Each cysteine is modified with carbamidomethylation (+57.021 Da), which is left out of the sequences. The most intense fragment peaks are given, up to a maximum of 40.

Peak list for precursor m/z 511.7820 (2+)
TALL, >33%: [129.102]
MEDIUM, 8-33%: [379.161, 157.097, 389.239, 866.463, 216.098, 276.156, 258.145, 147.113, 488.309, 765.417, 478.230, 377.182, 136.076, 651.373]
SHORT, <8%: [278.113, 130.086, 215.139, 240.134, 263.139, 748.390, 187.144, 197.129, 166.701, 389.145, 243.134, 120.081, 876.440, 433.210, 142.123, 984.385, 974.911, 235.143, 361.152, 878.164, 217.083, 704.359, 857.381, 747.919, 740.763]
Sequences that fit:
  [Carbamyl]-ITNYVIEK | 99%
Elemental formula: C46H75N11O15 | Calculated mass: 1021.5444 Da | Precursor mass error: +4.9 ppm | Organism: Homo sapiens
Peak identities: {"129.102": "a1", "379.161": "int(TNY)", "157.097": "b1", "389.239": "y3", "866.463": "y7", "216.098": "int(TN)", "276.156": "y2", "258.145": "b2", "147.113": "y1", "488.309": "y4", "765.417": "y6", "478.230": "int(TNYV)", "377.182": "int(NYV)", "136.076": "imm Y", "651.373": "y5", "278.113": "int(NY)", "130.086": "y1-NH3", "215.139": "int(IE-CO)", "240.134": "b2-H2O", "263.139": "int(YV)", "748.390": "y6-NH3", "243.134": "int(IE)", "876.440": "b7", "235.143": "int(YV-CO)", "361.152": "int(TNY-H2O)"}

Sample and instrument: The sample was prepared from Homo sapiens. The proteins underwent trypsin digestion. Fragmented by HCD.